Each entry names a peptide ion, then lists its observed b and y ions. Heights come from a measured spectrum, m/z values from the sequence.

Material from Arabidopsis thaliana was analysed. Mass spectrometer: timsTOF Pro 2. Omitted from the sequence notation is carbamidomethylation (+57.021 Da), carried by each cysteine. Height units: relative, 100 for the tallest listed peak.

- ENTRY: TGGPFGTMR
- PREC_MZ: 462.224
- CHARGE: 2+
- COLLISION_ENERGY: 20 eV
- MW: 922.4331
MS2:
464.2286	100 y4
611.2970	75 y5
708.3497	47 y6
765.3712	76 y7
822.3927	19 y8

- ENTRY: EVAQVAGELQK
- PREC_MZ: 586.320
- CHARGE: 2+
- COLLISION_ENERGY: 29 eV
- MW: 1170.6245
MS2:
300.1554	61 b3
574.3195	100 y5
645.3566	44 y6
744.4250	34 y7
872.4836	73 y8
943.5208	77 y9

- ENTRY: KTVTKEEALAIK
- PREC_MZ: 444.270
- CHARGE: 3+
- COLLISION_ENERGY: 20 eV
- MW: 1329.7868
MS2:
444.2453	3 b8^2
536.3058	53 b10^2
551.3293	100 y10^2
558.3610	41 b5
592.8479	56 b11^2
601.8531	66 y11^2
644.3978	28 y6
773.4404	17 y7
901.5353	11 y8
1000.5673	38 b9
1002.5830	24 y9
1071.6045	35 b10

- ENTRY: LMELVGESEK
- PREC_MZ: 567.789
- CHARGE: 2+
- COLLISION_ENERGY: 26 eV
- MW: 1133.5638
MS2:
374.1744	69 b3
492.2300	35 y4
549.2515	56 y5
586.3269	5 b5
643.3484	56 b6
648.3199	56 y6
761.4039	28 y7
890.4465	100 y8
1021.4871	48 y9